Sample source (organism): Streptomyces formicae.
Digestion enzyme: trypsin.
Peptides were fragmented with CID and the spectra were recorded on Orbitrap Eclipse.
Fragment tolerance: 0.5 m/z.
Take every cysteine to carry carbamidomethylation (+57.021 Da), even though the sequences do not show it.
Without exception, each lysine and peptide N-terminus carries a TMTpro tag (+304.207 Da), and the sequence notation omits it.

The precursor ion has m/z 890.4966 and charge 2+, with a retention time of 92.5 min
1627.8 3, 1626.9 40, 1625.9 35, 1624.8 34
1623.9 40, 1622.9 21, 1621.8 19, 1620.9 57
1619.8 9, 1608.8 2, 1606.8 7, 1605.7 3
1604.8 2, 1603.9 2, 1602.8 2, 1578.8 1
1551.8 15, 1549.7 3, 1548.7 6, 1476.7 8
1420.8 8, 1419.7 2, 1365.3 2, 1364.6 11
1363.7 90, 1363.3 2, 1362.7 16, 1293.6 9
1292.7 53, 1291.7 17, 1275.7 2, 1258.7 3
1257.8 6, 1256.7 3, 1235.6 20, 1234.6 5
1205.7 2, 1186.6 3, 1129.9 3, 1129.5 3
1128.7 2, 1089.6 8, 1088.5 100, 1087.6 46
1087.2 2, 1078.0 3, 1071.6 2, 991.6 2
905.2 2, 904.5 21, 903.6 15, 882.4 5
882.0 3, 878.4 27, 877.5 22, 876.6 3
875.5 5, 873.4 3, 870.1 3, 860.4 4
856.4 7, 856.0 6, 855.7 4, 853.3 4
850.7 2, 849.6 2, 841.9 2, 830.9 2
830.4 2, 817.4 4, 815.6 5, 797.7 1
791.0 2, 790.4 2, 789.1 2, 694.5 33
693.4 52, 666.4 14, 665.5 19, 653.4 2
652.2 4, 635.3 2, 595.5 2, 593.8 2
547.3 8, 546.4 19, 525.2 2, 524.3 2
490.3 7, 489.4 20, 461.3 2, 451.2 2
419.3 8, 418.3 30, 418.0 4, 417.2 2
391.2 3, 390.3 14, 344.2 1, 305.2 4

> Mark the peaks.
390.3 a1, 418.3 b1, 419.3 b1 isotope, 461.3 a2, 489.4 b2, 490.3 b2 isotope, 524.3 y3, 546.4 b3, 547.3 b3 isotope, 652.2 y5, 653.4 y5 isotope, 665.5 a4, 693.4 b4, 790.4 b5, 860.4 y7-NH3, 875.5 a6, 877.5 y7, 903.6 b6, 1087.6 y9, 1128.7 b8, 1234.6 y10, 1256.7 b10, 1291.7 y11, 1362.7 y12

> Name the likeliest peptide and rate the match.
LAGFPLPQGAYWR
Confidence: 99%

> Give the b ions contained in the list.
b1, b2, b3, b4, b5, b6, b8 and b10.

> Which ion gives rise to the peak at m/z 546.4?
The peak at m/z 546.4 comes from b3, that is, the first 3 residues (LAG), charge 1+.